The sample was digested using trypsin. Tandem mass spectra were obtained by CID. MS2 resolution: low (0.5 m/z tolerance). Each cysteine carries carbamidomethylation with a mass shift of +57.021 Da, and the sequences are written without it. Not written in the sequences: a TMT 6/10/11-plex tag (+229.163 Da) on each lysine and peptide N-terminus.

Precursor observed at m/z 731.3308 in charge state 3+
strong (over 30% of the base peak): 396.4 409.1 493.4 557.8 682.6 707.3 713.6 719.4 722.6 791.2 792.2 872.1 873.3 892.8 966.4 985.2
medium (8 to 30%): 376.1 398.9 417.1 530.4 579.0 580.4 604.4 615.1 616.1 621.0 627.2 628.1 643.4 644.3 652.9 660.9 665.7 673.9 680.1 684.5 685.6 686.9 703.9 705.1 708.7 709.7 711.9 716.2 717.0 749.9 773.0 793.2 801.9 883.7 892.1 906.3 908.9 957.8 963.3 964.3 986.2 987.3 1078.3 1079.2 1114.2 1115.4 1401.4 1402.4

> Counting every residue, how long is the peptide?
Residue count: 17.

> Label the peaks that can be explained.
409.1 (y3) | 791.2 (y7) | 906.3 (y8) | 963.3 (y9) | 1078.3 (y10) | 604.4 (y11(2+)) | 872.1 (b5) | 985.2 (b6) | 1114.2 (b7) | 615.1 (b8(2+)) | 1401.4 (b10) | 749.9 (b11(2+)) | 892.8 (b14(2+)) | 627.2 (b4-98) | 579.0 (y5 or b3-17) | 628.1 (b4-98 M+1) | 873.3 (b5 M+1) | 964.3 (y9 M+1) | 986.2 (b6 M+1) | 1115.4 (b7 M+1)

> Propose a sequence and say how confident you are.
AS(ph)QEFLEDGDPDGLFSR, very high, 99%

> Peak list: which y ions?
y3, y7, y8, y9, y10 and y11.

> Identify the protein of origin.
Zinc finger CCCH-type antiviral protein 1 (Zc3hav1, Q3UPF5), residues 323 to 339.